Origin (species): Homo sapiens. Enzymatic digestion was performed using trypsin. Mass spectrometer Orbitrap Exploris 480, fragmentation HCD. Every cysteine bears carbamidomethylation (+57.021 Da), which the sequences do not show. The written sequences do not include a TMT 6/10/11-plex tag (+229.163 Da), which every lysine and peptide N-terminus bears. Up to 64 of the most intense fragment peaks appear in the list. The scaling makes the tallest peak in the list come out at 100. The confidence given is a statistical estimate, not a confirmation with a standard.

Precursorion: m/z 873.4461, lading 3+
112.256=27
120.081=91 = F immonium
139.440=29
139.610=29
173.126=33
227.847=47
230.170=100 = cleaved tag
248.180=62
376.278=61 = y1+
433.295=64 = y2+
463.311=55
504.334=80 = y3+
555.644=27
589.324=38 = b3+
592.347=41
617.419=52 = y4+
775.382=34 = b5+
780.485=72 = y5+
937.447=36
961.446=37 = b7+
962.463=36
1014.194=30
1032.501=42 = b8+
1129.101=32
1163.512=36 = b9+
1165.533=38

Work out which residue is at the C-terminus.
Lysine, K.

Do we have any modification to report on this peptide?
Affirmative: deamidation on N3.

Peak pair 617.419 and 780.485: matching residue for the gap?
The separation is 163.066, consistent with tyrosine (Y) at residue mass 163.063.

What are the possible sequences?
* IMN(deam)GEADAMSLDGGFVYIAGK [95%]

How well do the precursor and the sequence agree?
Calculated m/z: 873.4464; error: -0.3 ppm.

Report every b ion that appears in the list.
b3, b5, b7, b8 and b9.

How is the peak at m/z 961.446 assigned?
The identity of the m/z 961.446 peak is b7+: the first 7 residues (IMNGEAD), charge 1+.